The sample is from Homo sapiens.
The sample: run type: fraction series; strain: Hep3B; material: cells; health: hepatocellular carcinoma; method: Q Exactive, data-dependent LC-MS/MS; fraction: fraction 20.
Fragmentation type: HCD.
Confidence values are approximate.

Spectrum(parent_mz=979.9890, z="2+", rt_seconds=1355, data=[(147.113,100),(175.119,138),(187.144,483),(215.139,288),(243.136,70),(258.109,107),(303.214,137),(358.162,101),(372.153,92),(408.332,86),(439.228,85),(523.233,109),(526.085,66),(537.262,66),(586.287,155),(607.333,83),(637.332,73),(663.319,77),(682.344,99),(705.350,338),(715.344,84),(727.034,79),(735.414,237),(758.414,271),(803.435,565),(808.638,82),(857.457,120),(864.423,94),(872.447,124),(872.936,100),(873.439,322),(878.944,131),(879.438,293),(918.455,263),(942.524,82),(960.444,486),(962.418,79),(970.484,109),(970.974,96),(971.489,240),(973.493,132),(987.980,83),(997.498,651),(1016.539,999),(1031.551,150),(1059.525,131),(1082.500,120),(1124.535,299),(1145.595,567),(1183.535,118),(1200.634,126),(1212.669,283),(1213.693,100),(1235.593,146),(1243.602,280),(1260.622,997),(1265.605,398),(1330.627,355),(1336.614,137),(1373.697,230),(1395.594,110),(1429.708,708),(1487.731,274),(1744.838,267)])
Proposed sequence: TIEQNIN(+0.98)NLNVSEADRK
Match probability: 98%
Formula: C80H135N25O32
Theoretical neutral mass: 1957.9705 Da
Precursor error: -3.6 ppm
Backbone bonds with an ion: 10 of 16
From protein: Condensin complex subunit 2 (NCAPH, Q15003)
Position in protein: 222-238
Species: Homo sapiens
Precursor neutral mass: 1957.963 Da
Order not shown by the fragments: T1-I2, E3-Q4, N10-V11, S12-D15
Peaks accounted for: 147.11 y1 +K, 303.21 y2 +R, 705.35 y6, 918.46 y8 +NV, 1031.55 y9 +L, 1145.60 y10 +N, 1260.62 y11 +N(+0.98), 1373.70 y12 +I, 1487.73 y13 +N, 1744.84 y15 +EQ, 872.94 y15²⁺, 215.14 b2 +TI, 586.29 b5 +EQN, 1243.60 y11-NH3, 864.42 y15-NH3²⁺, 682.34 b6-NH3, 187.14 a2, 970.97 parent-H2O²⁺, 971.49 parent-NH3²⁺, 372.15 int(EQN)